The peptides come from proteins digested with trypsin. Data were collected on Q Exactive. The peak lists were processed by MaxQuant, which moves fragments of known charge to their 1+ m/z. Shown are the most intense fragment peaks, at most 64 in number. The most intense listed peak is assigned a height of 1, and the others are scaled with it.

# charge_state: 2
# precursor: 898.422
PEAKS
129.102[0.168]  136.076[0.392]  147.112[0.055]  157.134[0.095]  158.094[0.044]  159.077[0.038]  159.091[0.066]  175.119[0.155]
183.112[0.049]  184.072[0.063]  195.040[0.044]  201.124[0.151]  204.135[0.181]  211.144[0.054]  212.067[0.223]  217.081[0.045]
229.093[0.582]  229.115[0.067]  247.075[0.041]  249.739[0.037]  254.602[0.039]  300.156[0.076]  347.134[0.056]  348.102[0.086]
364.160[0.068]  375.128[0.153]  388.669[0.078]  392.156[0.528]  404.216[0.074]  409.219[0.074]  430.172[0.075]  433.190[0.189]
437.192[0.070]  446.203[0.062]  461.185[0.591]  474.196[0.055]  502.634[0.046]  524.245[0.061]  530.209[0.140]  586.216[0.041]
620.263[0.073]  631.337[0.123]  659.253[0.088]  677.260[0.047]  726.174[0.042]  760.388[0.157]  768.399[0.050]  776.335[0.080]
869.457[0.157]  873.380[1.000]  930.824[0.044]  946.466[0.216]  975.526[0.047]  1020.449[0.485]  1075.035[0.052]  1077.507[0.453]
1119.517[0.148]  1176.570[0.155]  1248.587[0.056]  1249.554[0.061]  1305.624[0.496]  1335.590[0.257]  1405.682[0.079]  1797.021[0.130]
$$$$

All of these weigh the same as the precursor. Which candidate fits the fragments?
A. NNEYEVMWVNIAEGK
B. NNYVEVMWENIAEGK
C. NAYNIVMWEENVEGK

Chosen: B (NNYVEVMWENIAEGK). Matched b and y ions stand at 5 for A, 12 for B and 2 for C.

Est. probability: 0.99
Assigned peaks:
147.112: y1 +K
204.135: y2 +G
404.216: y4 +AE
631.337: y6 +NI
760.388: y7 +E
946.466: y8 +W
1077.507: y9 +M
1176.570: y10 +V
1305.624: y11 +E
229.093: b2 +NN
392.156: b3 +Y
620.263: b5 +VE
129.102: y1-H2O
212.067: b2-NH3
375.128: b3-NH3
474.196: b4-NH3
364.160: a3
430.172: internal WEN
136.076: Y immonium
159.091: W immonium